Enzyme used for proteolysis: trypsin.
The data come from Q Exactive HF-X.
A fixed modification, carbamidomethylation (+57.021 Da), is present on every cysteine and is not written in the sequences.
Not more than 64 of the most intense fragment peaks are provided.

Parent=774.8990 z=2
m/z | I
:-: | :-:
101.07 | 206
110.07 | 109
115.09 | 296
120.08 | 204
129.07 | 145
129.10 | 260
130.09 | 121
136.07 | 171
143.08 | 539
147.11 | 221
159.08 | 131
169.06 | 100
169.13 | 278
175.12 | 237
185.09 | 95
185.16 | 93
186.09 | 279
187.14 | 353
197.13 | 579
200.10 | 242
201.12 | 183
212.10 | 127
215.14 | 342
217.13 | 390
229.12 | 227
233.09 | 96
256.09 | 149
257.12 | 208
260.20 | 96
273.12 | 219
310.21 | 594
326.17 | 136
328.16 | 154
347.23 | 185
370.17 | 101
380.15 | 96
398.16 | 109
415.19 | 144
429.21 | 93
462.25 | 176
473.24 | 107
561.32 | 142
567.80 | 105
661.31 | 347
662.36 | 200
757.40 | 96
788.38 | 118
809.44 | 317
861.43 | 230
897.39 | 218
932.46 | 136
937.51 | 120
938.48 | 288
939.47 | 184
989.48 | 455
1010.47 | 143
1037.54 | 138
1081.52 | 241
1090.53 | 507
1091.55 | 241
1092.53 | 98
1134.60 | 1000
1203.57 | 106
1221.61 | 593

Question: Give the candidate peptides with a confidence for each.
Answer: AAGQSPVEFTVDSLK
Certainty: confident, 99%

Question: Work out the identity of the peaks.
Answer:
147.11,y1
260.20,y2
347.23,y3
462.25,y4
561.32,y5
662.36,y6
809.44,y7
938.48,y8
1037.54,y9
1134.60,y10
567.80,y10++
1221.61,y11
143.08,b2
200.10,b3
328.16,b4
415.19,b5
129.10,y1-H2O
130.09,y1-NH3
398.16,b5-NH3
115.09,a2
257.12,internal-AGQ
273.12,internal-GQS
326.17,internal-PVE
370.17,internal-GQSP
473.24,internal-PVEF
101.07,immonium Q
120.08,immonium F

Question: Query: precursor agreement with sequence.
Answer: Using the theoretical m/z of 774.8988, one obtains an error of +0.2 ppm.